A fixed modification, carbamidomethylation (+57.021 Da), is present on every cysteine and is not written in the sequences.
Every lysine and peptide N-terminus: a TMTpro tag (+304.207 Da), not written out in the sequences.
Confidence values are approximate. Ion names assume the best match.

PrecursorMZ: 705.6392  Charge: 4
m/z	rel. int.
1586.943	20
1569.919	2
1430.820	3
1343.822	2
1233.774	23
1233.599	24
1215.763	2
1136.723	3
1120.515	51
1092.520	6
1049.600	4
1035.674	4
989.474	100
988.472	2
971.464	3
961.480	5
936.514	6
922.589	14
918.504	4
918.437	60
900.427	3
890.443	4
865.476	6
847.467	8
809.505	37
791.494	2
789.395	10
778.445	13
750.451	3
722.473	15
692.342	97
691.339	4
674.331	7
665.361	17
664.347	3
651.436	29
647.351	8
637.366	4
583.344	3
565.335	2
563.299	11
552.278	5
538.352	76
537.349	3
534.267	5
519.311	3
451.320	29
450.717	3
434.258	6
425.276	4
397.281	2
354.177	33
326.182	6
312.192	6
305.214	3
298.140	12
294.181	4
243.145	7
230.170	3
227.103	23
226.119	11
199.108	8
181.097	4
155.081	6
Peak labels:
155.081: int. PG
181.097: int. PT-H2O
199.108: int. PT
226.119: int. QP
227.103: int. EP
294.181: int. PTL-H2O
298.140: int. PEA
305.214: tag ion
312.192: int. PTL
354.177: int. PGAQ
425.276: int. PTLI
434.258: b1
451.320: y1
538.352: y2
552.278: int. PGAQPT
563.299: b2
583.344: int. PTLISA
651.436: y3
664.347: a3
674.331: b3-H2O
692.342: b3
722.473: y4
789.395: b4
791.494: y5-H2O
809.505: y5
890.443: a5
900.427: b5-H2O
918.437: b5
922.589: y6
961.480: a6
971.464: b6-H2O
989.474: b6
1035.674: y7
1092.520: a7
1120.515: b7
1136.723: y8
1215.763: y9-H2O
1233.599: b8
1233.774: y9
1343.822: y10-H2O
1569.919: y13-NH3
1586.943: y13
Rank 1: EEEPEAMLPGAQPTLISAISK
Conf.: very strong
Next best: none close
Theoretical neutral mass: 2818.5283 Da
Mass error: -0.2 ppm
Matched intensity: 87%
Bonds covered: 17 of 20
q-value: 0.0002
Protein match: Fatty acid synthase (Fasn, P12785)
Measured neutral mass: 2818.528 Da
Stretches of unproven order: P9-Q12

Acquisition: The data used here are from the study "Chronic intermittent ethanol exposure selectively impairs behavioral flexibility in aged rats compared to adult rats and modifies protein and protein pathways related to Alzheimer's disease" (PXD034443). The origin of the sample is Rattus norvegicus. Sample details: material: hippocampus; time: young adult (8 weeks old at start); tmt mix: ethanol gavage and water gavage rats; fraction: 23. Proteolysis: trypsin. The experiment used Q Exactive HF as its mass spectrometer.